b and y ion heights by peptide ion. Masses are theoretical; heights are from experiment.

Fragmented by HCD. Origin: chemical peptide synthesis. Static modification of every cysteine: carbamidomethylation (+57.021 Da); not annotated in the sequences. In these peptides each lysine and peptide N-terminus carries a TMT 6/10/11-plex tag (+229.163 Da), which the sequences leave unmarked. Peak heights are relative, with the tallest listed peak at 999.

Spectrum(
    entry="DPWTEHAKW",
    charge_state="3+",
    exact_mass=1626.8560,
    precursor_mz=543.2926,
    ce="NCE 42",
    mz=[345.197, 633.392, 562.355, 858.419, 628.329, 729.377, 442.250, 770.451, 385.729, 205.097, 498.243, 899.494, 1000.541],
    abundance=[999, 819, 629, 629, 370, 280, 270, 190, 110, 100, 90, 70, 60],
    annotation=["b1", "y3", "y2", "b5", "b3", "b4", "b2", "y4", "y4++", "y1", "b6++", "y5", "y6"]
)

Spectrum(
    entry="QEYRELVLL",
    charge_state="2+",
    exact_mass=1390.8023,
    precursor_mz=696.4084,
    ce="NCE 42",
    mz=[487.271, 468.243, 524.785, 574.319, 358.229, 403.722, 905.545, 650.335, 245.186, 630.861, 1034.588, 1048.562, 132.102, 935.478, 1147.631, 742.482, 806.436, 344.254],
    abundance=[999, 974, 847, 619, 544, 544, 443, 405, 341, 190, 139, 126, 101, 89, 76, 63, 38, 25],
    annotation=["b2", "b5++", "b6++", "b7++", "b1", "b4++", "y7", "b3", "y2", "b8++", "y8", "b6", "y1", "b5", "b7", "y6", "b4", "y3"]
)

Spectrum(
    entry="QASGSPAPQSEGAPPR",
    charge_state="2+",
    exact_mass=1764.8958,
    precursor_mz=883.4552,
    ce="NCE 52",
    mz=[358.229, 175.119, 660.351, 369.224, 429.266, 497.283, 516.298, 573.319, 272.172, 828.441, 440.262, 713.358, 938.469, 626.326, 757.404, 1106.559],
    abundance=[999, 556, 431, 409, 340, 318, 284, 272, 193, 182, 79, 68, 57, 45, 45, 34],
    annotation=["b1", "y1", "b5", "y3", "b2", "y5", "b3", "b4", "y2", "b7", "y4", "y7", "y9", "y6", "b6", "y11"]
)

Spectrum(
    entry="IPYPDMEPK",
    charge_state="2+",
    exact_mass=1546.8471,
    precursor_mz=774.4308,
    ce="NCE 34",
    mz=[343.254, 473.328, 1205.607, 945.491, 733.412, 376.276, 473.249, 946.491, 602.371, 815.450, 440.307, 848.439, 1075.533, 554.781, 1108.555],
    abundance=[999, 919, 350, 310, 250, 200, 140, 100, 80, 70, 50, 40, 40, 30, 30],
    annotation=["b1", "y2", "y8", "y6", "y4", "y1", "y6++", "b6", "y3", "b5", "b2", "y5", "b7", "y7++", "y7"]
)

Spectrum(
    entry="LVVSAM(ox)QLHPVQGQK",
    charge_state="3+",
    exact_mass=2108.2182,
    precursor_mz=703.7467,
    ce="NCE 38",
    mz=[885.536, 376.276, 561.356, 689.414, 699.460, 343.254, 541.391, 974.554, 442.323, 443.271, 788.483, 846.496, 628.423, 504.334, 1087.638, 1022.594, 511.801, 612.852, 661.379],
    abundance=[999, 490, 420, 350, 330, 240, 210, 190, 170, 160, 150, 150, 120, 90, 80, 70, 60, 60, 40],
    annotation=["y6", "y1", "y3", "y4", "b5", "b1", "b3", "b7", "b2", "y6++", "y5", "b6", "b4", "y2", "b8", "y7", "y7++", "b9++", "b10++"]
)

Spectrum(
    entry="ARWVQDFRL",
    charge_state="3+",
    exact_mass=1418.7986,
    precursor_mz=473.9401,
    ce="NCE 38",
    mz=[493.274, 435.271, 229.158, 678.357, 435.761, 550.298, 566.809, 301.207, 371.732, 777.425, 132.102, 288.203, 963.505],
    abundance=[999, 470, 120, 100, 90, 60, 60, 30, 30, 30, 20, 20, 20],
    annotation=["b6++", "y3", "b2++", "y5", "b5++", "y4", "b7++", "b1", "b4++", "y6", "y1", "y2", "y7"]
)

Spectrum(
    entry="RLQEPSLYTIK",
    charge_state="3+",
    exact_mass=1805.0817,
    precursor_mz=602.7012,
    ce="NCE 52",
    mz=[376.276, 489.360, 499.355, 386.271, 427.258, 378.732, 193.639, 470.774, 590.407, 314.211, 756.457, 627.414, 940.541, 250.181, 753.471, 527.316, 853.509, 1053.625],
    abundance=[999, 280, 270, 230, 230, 220, 210, 180, 180, 160, 110, 70, 60, 40, 40, 30, 20, 10],
    annotation=["y1", "y2", "b2", "b1", "b5++", "b4++", "b1++", "b6++", "y3", "b3++", "b4", "b3", "b6", "b2++", "y4", "b7++", "b5", "b7"]
)

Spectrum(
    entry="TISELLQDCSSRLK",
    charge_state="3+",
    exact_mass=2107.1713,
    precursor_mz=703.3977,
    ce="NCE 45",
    mz=[660.377, 773.461, 331.218, 376.276, 490.281, 489.360, 531.334, 444.302, 979.556, 1222.641, 886.545, 1335.725, 1094.583, 1129.630, 668.366, 832.946, 1448.809, 724.908, 819.525, 1014.603, 1664.884, 366.750, 410.266, 810.417, 889.488, 547.795, 611.824, 732.493, 1289.661, 1577.852, 323.234, 789.430, 1463.725],
    abundance=[999, 529, 519, 509, 360, 310, 280, 270, 200, 160, 140, 120, 110, 90, 70, 60, 50, 40, 40, 40, 40, 30, 30, 30, 30, 20, 20, 20, 20, 20, 10, 10, 10],
    annotation=["b4", "b5", "b1", "y1", "y6++", "y2", "b3", "b2", "y6", "y8", "b6", "y9", "y7", "b8", "y9++", "y12++", "y10", "y10++", "y5", "b7", "y12", "y4++", "y5++", "b12++", "y13++", "y7++", "y8++", "y4", "b9", "y11", "y3++", "y11++", "b11"]
)

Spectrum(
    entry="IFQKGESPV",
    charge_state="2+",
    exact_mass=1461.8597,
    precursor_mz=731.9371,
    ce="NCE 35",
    mz=[624.871, 581.355, 343.254, 215.139, 1120.620, 488.323, 618.381, 673.398, 516.834, 490.323, 845.493, 1161.703, 302.171, 973.552],
    abundance=[999, 989, 829, 380, 320, 270, 190, 170, 160, 150, 100, 90, 80, 80],
    annotation=["b7++", "b6++", "b1", "y2", "y8", "b4++", "b3", "b8++", "b5++", "b2", "y6", "b6", "y3", "y7"]
)

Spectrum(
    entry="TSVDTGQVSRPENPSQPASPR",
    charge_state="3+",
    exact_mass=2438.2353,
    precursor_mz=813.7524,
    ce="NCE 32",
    mz=[904.456, 632.345, 956.982, 630.841, 743.889, 1179.575, 800.910, 953.480, 1055.020, 839.437, 527.294, 918.473, 1084.543, 272.172, 331.218, 892.952, 961.969, 1041.027, 1133.069, 175.119, 418.250, 517.318, 733.393, 790.414, 853.932, 1011.504, 1017.541],
    abundance=[999, 521, 348, 304, 261, 261, 217, 217, 217, 174, 130, 130, 130, 87, 87, 87, 87, 87, 87, 43, 43, 43, 43, 43, 43, 43, 43],
    annotation=["y17++", "b4", "b16++", "b10++", "b12++", "y11", "b13++", "y9", "y20++", "y8", "y5", "b7", "b19++", "y2", "b1", "b15++", "y18++", "b18++", "b20++", "y1", "b2", "b3", "b5", "b6", "y16++", "y19++", "b8"]
)

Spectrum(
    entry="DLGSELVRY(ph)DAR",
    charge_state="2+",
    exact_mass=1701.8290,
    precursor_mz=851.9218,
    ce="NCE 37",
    mz=[246.156, 345.197, 679.827, 175.119, 729.347, 1457.688, 731.377, 458.281, 844.461, 515.303, 764.866, 602.335, 943.530, 361.183, 604.213, 1358.646, 550.319, 623.285, 972.466, 1528.725, 486.737, 671.834, 760.314, 1245.562, 1342.661],
    abundance=[999, 350, 180, 160, 120, 110, 100, 70, 60, 50, 50, 40, 40, 30, 30, 30, 20, 20, 20, 20, 10, 10, 10, 10, 10],
    annotation=["y2", "b1", "y11++", "y1", "b10++", "b10", "b5", "b2", "b6", "b3", "b11++", "b4", "b7", "y3", "y4", "y11", "b8++", "y10++", "y7", "b11", "y7++", "b9++", "y5", "y10", "b9"]
)